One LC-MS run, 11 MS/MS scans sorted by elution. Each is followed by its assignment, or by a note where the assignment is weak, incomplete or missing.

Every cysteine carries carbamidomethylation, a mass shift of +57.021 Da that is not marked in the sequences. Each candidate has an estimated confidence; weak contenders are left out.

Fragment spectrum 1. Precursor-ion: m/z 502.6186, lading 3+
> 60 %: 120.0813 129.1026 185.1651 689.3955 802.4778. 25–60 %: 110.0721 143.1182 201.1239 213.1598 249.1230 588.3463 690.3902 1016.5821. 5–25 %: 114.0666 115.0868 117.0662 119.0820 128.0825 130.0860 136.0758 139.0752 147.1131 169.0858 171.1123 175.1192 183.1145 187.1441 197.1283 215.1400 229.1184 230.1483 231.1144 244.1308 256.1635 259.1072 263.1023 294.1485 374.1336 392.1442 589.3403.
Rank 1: IVEFDVLTGEVKR with an M+1 precursor, probability 0.99
Modified residues: none; Chemical formula: C68H113N17O21; Calculated monoisotopic mass: 1503.8297 Da; Organism: Anaerostipes caccae; Stretches of unproven order: I1-V2, E3-F4, D5-V6, G9-K12
Assignments: 120.08 immonium F | 175.12 y1 | 185.17 a2 | 187.14 int LT-CO | 197.13 int LT-H2O | 201.12 int VE-CO | 213.16 b2 | 215.14 int LT | 229.12 int VE | 263.10 int FD | 374.13 int EFD-H2O | 392.14 int EFD | 588.35 y5 | 689.40 y6 | 802.48 y7 | 1016.58 y9

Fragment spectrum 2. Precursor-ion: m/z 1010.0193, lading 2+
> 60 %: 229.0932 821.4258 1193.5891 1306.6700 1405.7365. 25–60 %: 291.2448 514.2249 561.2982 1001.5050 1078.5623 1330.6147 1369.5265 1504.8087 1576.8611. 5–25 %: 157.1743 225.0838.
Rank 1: NGGVDAVVIDEKPAMEFVK with an M+1 precursor, probability 0.90
Modified residues: none; Chemical formula: C89H144N22O29S; Calculated monoisotopic mass: 2017.0190 Da; Organism: Anaerostipes caccae; Stretches of unproven order: N1-G3, V4-A6, E11-K12, P13-K19
Assignments: 229.09 b3 | 514.22 b6 | 821.43 y7 | 1078.56 y9 | 1193.59 y10 | 1306.67 y11 | 1405.74 y12 | 1504.81 y13

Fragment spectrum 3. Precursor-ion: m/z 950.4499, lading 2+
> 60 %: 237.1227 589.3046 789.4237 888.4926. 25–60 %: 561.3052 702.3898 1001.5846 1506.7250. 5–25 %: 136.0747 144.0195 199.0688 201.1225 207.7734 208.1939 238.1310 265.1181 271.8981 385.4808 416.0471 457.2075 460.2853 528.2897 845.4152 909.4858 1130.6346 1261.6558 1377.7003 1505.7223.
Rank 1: TYEEDMEIVSLGGNVSR with an M+1 precursor, probability 0.99
Modified residues: none; Chemical formula: C79H127N21O31S; Calculated monoisotopic mass: 1897.8728 Da; Organism: Anaerostipes caccae; Stretches of unproven order: T1-Y2, E4-D5, M6-E7, G12-R17
Assignments: 136.07 immonium Y | 201.12 int SL | 237.12 a2 | 265.12 b2 | 589.30 y6 | 702.39 y7 | 789.42 y8 | 888.49 y9 | 1001.58 y10 | 1261.66 y12 | 1505.72 y14 | 1506.73 y14 isotope

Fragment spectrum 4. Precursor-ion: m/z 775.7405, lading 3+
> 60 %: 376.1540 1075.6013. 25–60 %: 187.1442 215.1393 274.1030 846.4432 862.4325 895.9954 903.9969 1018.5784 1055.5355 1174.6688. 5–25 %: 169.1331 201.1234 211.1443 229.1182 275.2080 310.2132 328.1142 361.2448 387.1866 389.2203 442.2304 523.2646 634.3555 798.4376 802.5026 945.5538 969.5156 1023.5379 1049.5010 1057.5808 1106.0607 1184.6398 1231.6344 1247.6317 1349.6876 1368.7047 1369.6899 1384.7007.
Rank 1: LTGDM[Oxidation]PLVLHGGTGIPDDMIKK with an M+1 precursor, probability 0.65 or LTGDMPLVLHGGTGIP[Oxidation]DDMIKK with an M+1 precursor, probability 0.10 or LTGDMPLVLH[Oxidation]GGTGIPDDMIKK with an M+1 precursor, probability 0.05 or LTGDMP[Oxidation]LVLHGGTGIPDDMIKK with an M+1 precursor, probability 0.05
The fragments leave the site open.
Organism: Anaerostipes caccae
Assignments (first sequence): 187.14 a2 | 215.14 b2 | 274.10 int TGD | 275.21 y2 | 310.21 int PLV | 328.11 int PDD | 387.19 b4 | 634.36 y5 | 846.44 y7 | 896.00 y17++ | 969.52 y18++ | 1023.54 y20-CH4SO++ | 1055.54 y20++ | 1106.06 y21++ | 1231.63 y12 | 1368.70 y13

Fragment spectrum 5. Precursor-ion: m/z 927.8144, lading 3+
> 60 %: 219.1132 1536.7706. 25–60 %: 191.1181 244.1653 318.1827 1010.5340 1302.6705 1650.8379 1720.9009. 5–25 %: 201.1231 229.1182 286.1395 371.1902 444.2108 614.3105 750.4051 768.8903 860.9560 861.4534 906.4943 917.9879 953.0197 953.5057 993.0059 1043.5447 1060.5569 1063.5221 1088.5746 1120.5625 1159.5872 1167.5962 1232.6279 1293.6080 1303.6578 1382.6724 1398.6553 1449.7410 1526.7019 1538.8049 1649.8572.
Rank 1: AFVEGTGVDALAISFGTTHGVYLTEPK with an M+1 precursor, probability 0.99
Modified residues: none; Chemical formula: C127H194N30O40; Calculated monoisotopic mass: 2779.4069 Da; Organism: Anaerostipes caccae; Stretches of unproven order: A1-F2, G5-T6, G7-V8, A10-L11, G16-T18, G20-V21, Y22-E25, P26-K27
Assignments: 191.12 a2 | 201.12 int IS | 219.11 b2 | 229.12 y4-NH3++ | 244.17 y2 | 286.14 int VEG | 318.18 b3 | 371.19 int DALA | 750.41 y6 | 768.89 y14++ | 860.96 y16++ | 861.45 y16++ isotope | 906.49 y8 | 953.02 y18++ | 1010.53 y19++ | 1043.54 y9 | 1088.57 y21++ | 1167.60 y23++ | 1302.67 y12 | 1449.74 y13 | 1536.77 y14 | 1649.86 y15 | 1720.90 y16

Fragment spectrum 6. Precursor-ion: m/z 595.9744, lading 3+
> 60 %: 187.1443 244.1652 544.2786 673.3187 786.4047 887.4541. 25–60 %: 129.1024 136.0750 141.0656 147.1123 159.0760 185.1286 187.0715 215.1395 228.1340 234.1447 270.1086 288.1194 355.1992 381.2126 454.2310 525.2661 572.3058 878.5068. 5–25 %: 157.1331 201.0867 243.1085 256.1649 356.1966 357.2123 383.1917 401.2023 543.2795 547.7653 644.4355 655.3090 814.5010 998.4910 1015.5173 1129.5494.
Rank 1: ADTIAALNQTIEYFSK with an M+1 precursor, probability 0.99
Modified residues: none; Chemical formula: C80H125N19O27; Calculated monoisotopic mass: 1783.8992 Da; Organism: Anaerostipes caccae; Stretches of unproven order: A1-D2
Assignments: 129.10 y1-H2O | 136.08 immonium Y | 147.11 y1 | 157.13 int IA-CO | 159.08 a2 | 185.13 int IA | 187.07 b2 | 187.14 int TI-CO | 215.14 int TI | 228.13 int LN | 234.14 y2 | 243.11 int NQ | 256.16 int IAA | 270.11 b3-H2O | 288.12 b3 | 357.21 int TIAA | 381.21 y3 | 383.19 b4-H2O | 401.20 b4 | 454.23 b5-H2O | 525.27 b6-H2O | 543.28 b6 | 544.28 y4 | 655.31 y5-H2O | 673.32 y5 | 786.40 y6 | 887.45 y7 | 998.49 y8-NH3 | 1015.52 y8 | 1129.55 y9

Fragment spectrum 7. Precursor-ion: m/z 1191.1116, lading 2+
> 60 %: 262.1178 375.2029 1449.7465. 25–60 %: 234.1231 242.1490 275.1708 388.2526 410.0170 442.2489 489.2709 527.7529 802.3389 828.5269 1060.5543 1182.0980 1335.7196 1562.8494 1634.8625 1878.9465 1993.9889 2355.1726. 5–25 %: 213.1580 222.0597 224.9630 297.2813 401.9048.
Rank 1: NFLQDEAIDDLYDKLAQLQK with an M+1 precursor, probability 0.90
Modified residues: none; Chemical formula: C106H166N26O36; Calculated monoisotopic mass: 2379.1958 Da; Organism: Anaerostipes caccae; Stretches of unproven order: N1-F2, Q4-A7, D9-D13, K14-Q17, Q19-K20
Assignments: 234.12 a2 | 242.15 int LQ | 262.12 b2 | 275.17 y2 | 375.20 b3 | 388.25 y3 | 828.53 y7 | 1182.10 precursor-NH3++ | 1449.75 y12 | 1562.85 y13

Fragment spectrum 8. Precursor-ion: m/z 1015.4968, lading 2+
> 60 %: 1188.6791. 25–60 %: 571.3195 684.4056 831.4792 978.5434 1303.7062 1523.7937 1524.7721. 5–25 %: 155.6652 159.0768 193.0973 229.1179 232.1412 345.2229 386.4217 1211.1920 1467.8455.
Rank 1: GEN[Deamidated]GFGYDPIFFLPELGR with an M+1 precursor, probability 0.75 or GENGFGYDPIFFLPELGR with an M+2 precursor, probability 0.10
Deamidation and a 13C precursor both add about 1 Da.
Organism: Anaerostipes caccae
Assignments (first sequence): 159.08 a2 | 232.14 y2 | 345.22 y3 | 571.32 y5 | 684.41 y6 | 831.48 y7 | 978.54 y8 | 1188.68 y10 | 1303.71 y11 | 1523.79 y13

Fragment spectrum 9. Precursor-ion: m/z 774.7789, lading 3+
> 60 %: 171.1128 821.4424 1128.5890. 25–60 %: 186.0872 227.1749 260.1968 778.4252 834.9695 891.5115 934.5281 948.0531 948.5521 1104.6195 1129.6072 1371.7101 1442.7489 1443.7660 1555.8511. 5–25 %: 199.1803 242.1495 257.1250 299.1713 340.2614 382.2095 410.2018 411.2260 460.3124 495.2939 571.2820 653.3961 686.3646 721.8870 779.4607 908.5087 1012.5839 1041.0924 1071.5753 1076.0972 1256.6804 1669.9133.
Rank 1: LGAGQLLLLADKGYETFASLIK with an M+1 precursor, probability 0.99
Modified residues: none; Chemical formula: C108H177N25O31; Calculated monoisotopic mass: 2320.3042 Da; Organism: Anaerostipes caccae; Stretches of unproven order: T16-A18, S19-L20, I21-K22
Assignments: 171.11 b2 | 186.09 int GQ | 199.18 int LL-CO | 227.17 int LL | 242.15 b3 | 257.13 int AGQ | 260.20 y2 | 299.17 b4 | 340.26 int LLL | 410.20 b5-NH3 | 460.31 y4 | 653.40 b7 | 686.36 y12++ | 721.89 y13++ | 778.43 y14++ | 779.46 y7 | 834.97 y15++ | 891.51 y16++ | 908.51 y8 | 948.05 y17++ | 948.55 y17++ isotope | 1071.58 y9 | 1076.10 y20++ | 1104.62 y21++ | 1128.59 y10 | 1256.68 y11 | 1371.71 y12 | 1442.75 y13 | 1555.85 y14

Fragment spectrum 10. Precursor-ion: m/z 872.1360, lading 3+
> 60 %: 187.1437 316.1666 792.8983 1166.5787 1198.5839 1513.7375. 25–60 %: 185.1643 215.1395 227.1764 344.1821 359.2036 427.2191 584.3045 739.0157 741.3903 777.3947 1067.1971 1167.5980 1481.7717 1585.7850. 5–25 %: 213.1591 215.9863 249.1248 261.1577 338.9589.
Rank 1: TLETFIVLLAPFAPHISEELW[Dioxidation]R, probability 0.30
Assignments: 185.16 int IV-CO | 187.14 a2 | 213.16 int IV | 215.14 b2 | 227.18 int LL | 249.12 int TF | 261.16 int FI | 316.17 int APF | 344.18 b3 | 427.22 b4-H2O | 792.90 y13++ | 1198.58 y9 | 1513.74 y12

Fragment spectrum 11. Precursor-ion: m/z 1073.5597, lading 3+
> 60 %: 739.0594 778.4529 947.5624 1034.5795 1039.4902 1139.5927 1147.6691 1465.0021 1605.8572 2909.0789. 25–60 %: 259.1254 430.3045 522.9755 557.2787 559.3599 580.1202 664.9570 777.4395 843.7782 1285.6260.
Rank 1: GLEEYKGVYVFAQQVDNELSGIAFELLGK with an M+2 precursor, probability 0.85
Modified residues: none; Chemical formula: C148H226N34O46; Calculated monoisotopic mass: 3215.6390 Da; Organism: Anaerostipes caccae; Stretches of unproven order: G1-Y9, V10-F11, A12-E18, G21-I22, A23-E25, L26-K29
Assignments: 430.30 y4 | 777.44 y7 | 947.56 y9 | 1034.58 y10 | 1039.49 b9 | 1147.67 y11 | 1285.63 b11

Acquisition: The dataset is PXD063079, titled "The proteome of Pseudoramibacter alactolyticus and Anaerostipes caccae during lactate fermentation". Species in the dataset: Anaerostipes caccae and Pseudoramibacter alactolyticus. Proteomics of the chain-elongating bacteria Pseudoramibacter alactolyticus and Anaerostipes caccae grown on lactate with added acetate. For P. alactolyticus, the effect of leaving out acetate on the soluble proteome was also tested by comparing cultures grown on lactate with and without acetate. Protease: trypsin. Precursors were fragmented using HCD; instrument: Q Exactive.